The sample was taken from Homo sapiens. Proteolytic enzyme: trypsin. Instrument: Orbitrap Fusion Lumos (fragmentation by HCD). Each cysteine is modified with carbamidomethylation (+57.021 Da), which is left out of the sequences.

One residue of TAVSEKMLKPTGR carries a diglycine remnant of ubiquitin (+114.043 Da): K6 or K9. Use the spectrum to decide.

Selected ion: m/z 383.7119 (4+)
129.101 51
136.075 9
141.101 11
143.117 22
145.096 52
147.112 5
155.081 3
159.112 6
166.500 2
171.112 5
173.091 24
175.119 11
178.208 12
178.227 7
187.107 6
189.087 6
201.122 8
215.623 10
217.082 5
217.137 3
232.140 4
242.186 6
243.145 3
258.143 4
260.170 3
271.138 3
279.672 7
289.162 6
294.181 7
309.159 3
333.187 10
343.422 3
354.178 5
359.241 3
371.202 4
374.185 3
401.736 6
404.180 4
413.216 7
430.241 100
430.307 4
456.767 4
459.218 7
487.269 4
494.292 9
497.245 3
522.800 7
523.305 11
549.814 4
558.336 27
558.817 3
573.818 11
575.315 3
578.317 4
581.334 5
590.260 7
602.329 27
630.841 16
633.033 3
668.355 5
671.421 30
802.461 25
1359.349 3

The site is K6, that is, TAVSEK(+114.04)MLKPTGR. There is a fit between y5+ at 558.336, y6+ at 671.421 and y7+ at 802.461 and K6, and none between y5+ at 558.336, y6+ at 671.421 and y7+ at 802.461 and K9.

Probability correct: 99%
Peak labels:
y1+	175.12
y2+	232.14
y3+	333.19
y4+	430.24
y4++	215.62
y5+	558.34
y5++	279.67
y6+	671.42
y7+	802.46
y7++	401.74
y8++	522.80
y10++	630.84
b2+	173.09
y4-NH3+	413.22
y9-H2O++	578.32
b2-H2O+	155.08
a2+	145.10
internal AV-CO	143.12
internal VS-CO	159.11
internal AV	171.11
internal VS	187.11
internal SE-CO	189.09
internal SE	217.08
internal LK	242.19
internal AVS	258.14
internal K(+114.04)M	374.19
internal SEK(+114.04)	459.22
internal K(+114.04)ML	487.27
internal SEK(+114.04)M	590.26